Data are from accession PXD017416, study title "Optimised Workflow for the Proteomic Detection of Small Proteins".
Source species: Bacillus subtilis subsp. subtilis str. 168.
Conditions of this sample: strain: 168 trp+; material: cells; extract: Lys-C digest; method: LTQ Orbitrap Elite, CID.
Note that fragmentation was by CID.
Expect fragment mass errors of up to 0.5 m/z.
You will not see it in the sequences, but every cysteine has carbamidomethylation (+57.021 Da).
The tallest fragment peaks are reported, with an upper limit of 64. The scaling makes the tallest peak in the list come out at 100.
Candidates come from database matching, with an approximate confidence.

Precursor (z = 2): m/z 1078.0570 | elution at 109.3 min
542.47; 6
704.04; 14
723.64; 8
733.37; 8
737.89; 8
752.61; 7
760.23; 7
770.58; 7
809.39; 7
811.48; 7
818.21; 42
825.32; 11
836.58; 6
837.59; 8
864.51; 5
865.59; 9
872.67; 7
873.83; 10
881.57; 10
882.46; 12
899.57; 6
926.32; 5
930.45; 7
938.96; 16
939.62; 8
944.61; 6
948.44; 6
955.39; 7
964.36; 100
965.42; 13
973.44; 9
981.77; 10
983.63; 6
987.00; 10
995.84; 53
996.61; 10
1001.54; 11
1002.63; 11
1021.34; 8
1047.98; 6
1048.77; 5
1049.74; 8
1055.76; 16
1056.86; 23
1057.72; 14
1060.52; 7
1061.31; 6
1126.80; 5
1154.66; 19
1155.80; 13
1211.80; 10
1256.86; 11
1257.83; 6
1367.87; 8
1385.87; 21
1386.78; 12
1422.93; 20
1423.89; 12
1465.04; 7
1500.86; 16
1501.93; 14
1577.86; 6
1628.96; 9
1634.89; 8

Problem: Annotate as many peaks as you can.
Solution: 733.37 = y6 | 752.61 = b7-H2O | 770.58 = b7 | 818.21 = b15^2 | 881.57 = b8-H2O | 882.46 = b8-NH3 | 899.57 = b8 | 944.61 = y8 | 964.36 = y17^2 | 983.63 = y9-H2O | 995.84 = b18^2 | 1001.54 = y9 | 1055.76 = b9 | 1126.80 = a10 | 1154.66 = b10 | 1155.80 = b10 M+1 | 1211.80 = b11 | 1256.86 = y11 | 1257.83 = y11 M+1 | 1367.87 = y12-H2O | 1385.87 = y12 | 1386.78 = y12 M+1 | 1422.93 = b13 | 1423.89 = b13 M+1 | 1500.86 = y13 | 1628.96 = y14 | 1634.89 = b15

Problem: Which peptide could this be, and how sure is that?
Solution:
1) IDALNKDERVGPNPDELLF (confident, 99%)

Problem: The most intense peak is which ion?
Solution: You are looking at y17^2 at m/z 964.36, which corresponds to the last 17 residues (ALNKDERVGPNPDELLF), charge 2+.

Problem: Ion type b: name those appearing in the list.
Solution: b7, b8, b9, b10, b11, b13, b15 and b18.

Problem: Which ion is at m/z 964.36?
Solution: Peak m/z 964.36 -> y17^2: the last 17 residues (ALNKDERVGPNPDELLF), charge 2+.